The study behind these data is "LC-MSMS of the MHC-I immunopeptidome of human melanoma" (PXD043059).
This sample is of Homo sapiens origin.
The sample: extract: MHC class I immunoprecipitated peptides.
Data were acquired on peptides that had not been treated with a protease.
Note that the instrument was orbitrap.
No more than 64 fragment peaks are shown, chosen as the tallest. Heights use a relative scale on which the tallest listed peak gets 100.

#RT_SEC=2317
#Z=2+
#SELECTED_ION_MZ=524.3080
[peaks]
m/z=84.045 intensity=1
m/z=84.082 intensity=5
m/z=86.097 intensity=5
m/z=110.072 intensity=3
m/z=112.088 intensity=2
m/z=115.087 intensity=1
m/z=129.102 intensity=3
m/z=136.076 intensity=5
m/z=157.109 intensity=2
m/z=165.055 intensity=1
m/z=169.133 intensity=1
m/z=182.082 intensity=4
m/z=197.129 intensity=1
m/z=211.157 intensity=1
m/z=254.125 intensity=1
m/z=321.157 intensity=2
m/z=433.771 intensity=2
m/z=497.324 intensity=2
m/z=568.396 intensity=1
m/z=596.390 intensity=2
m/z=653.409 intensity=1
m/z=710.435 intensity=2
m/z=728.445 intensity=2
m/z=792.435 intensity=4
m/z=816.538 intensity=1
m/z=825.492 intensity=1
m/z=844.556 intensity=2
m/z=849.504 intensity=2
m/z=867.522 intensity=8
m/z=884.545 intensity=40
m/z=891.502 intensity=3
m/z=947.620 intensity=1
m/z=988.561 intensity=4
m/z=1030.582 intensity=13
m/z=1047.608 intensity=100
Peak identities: 182.082: y1, 792.435: y7, 891.502: y8, 497.324: b4, 596.390: b5, 653.409: b6, 710.435: b7, 433.771: b8 2+, 321.157: y2-NH3, 849.504: b8-NH3, 568.396: a5, 1047.608: prec, 84.045: immonium Q-NH3, 86.097: immonium L/I, 112.088: immonium R-NH3, 136.076: immonium Y
Putative peptide: RVLQVGGRY
Probability correct: 85%
Also possible: something else, 15%
PTMs: none
Elemental formula: C46H78N16O12
Theoretical neutral mass: 1046.5985 Da
Intensity explained: 59%
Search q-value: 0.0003
Source protein: eEF1A lysine and N-terminal methyltransferase (METTL13, Q8N6R0)
Protein's organism: Homo sapiens